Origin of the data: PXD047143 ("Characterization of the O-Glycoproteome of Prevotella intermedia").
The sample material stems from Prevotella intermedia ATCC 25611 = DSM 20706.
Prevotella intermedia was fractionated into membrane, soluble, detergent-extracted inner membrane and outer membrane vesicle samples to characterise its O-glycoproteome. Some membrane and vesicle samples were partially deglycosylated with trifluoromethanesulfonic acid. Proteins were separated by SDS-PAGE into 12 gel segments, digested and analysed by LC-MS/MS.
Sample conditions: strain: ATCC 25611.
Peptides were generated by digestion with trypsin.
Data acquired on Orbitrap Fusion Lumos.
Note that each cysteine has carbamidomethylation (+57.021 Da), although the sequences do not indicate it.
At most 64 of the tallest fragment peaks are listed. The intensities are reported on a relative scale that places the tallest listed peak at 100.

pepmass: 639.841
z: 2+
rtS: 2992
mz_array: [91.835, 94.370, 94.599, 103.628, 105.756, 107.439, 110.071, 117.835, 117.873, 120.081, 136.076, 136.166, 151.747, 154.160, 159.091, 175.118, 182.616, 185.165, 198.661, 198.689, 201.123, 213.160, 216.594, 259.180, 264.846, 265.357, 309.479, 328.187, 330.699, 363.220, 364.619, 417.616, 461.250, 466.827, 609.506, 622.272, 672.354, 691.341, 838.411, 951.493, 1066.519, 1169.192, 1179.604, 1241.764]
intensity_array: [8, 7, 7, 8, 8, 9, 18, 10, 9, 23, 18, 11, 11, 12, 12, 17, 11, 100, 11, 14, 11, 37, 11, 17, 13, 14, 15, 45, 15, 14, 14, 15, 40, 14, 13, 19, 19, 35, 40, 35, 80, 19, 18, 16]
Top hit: VLDLFTEWQK
ID confidence: 0.99
Mods: none | Chemical formula: C61H91N13O17 | Share of listed intensity explained: 52% | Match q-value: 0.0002 | Measured neutral mass: 1277.667 Da
Assignments: {"a2+": 185.165, "y8+": 1066.519, "b3+": 328.187, "y6+": 838.411, "y3+": 461.250, "b2+": 213.160, "y5+": 691.341, "y7+": 951.493, "imm F": 120.081, "y9+": 1179.604, "imm W": 159.091}